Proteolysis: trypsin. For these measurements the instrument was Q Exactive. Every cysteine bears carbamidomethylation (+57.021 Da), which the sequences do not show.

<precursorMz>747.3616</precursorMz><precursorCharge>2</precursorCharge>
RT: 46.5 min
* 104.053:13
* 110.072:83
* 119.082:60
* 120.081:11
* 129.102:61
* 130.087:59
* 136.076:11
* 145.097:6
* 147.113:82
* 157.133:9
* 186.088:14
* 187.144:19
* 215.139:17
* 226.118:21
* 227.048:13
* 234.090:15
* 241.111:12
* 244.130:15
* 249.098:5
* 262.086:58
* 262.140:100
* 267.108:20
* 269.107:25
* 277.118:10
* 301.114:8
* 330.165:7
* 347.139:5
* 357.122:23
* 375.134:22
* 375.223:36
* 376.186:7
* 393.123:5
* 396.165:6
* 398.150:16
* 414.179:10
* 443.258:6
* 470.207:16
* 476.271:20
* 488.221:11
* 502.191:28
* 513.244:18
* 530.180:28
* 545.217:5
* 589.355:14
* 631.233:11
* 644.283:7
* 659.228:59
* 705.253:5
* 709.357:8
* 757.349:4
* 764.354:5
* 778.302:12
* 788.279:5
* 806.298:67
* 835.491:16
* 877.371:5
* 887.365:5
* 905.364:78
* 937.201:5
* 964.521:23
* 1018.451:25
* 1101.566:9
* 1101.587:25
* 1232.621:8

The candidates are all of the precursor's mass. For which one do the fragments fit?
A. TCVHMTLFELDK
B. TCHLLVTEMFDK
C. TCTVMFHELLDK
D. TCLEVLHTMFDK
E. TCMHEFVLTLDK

E. b and y ion matches: 5 for A, 4 for B, 6 for C, 4 for D and 16 for E.

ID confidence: secure
Fragment matches:
- 147.113: y1
- 262.140: y2
- 375.223: y3
- 476.271: y4
- 589.355: y5
- 835.491: y7
- 964.521: y8
- 1101.587: y9
- 1232.621: y10
- 262.086: b2
- 393.123: b3
- 530.180: b4
- 659.228: b5
- 806.298: b6
- 905.364: b7
- 1018.451: b8
- 129.102: y1-H2O
- 130.087: y1-NH3
- 244.130: y2-H2O
- 788.279: b6-H2O
- 887.365: b7-H2O
- 234.090: a2
- 502.191: a4
- 631.233: a5
- 778.302: a6
- 877.371: a7
- 187.144: int. LT-CO
- 215.139: int. LT
- 241.111: int. MH-CO
- 249.098: int. HE-H2O
- 267.108: int. HE
- 269.107: int. MH
- 277.118: int. EF
- 330.165: int. TLD
- 376.186: int. EFV
- 396.165: int. HEF-H2O
- 398.150: int. MHE
- 414.179: int. HEF
- 513.244: int. HEFV
- 545.217: int. MHEF
- 104.053: Imm-M
- 110.072: Imm-H
- 120.081: Imm-F